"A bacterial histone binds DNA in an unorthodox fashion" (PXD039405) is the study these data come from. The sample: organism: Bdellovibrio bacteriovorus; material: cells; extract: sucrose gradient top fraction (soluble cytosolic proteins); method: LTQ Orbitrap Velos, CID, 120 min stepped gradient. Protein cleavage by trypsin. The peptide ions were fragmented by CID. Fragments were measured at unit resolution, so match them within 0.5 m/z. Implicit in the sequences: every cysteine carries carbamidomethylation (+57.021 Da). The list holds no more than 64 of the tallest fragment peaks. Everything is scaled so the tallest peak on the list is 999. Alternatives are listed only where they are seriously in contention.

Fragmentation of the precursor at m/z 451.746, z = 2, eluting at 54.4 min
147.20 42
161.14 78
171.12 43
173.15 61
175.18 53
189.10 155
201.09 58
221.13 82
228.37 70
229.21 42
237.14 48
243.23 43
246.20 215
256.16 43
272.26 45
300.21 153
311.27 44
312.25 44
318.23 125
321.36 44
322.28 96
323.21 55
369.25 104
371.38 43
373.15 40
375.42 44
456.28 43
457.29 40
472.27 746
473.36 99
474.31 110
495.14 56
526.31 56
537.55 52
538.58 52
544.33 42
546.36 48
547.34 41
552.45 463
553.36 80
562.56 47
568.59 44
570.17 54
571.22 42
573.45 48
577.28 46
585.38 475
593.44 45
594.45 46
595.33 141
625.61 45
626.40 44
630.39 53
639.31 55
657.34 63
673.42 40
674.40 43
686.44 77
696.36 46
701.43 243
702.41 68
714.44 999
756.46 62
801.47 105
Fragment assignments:
ion	m/z
y(1)	147.20
a(2)	161.14
b(2)-H2O	171.12
b(2)	189.10
y(2)	246.20
b(3)-H2O	300.21
b(3)	318.23
y(4)	472.27
y(4) M+1	473.36
y(5)	585.38
b(6)-H2O	639.31
b(6)	657.34
y(6)	714.44
b(7)	756.46
y(7)	801.47
Proposed peptides: {"TSELPEVK": "99%"}
Molecular formula: C39H67N9O15; Calculated mass: 901.4757 Da; Intensity explained: 51%; From protein: Peptidyl-prolyl cis-trans isomerase (B9G79_09580, A0A1Z3N8M7); Observed mass: 901.477 Da; Order not shown by the fragments: P5-E6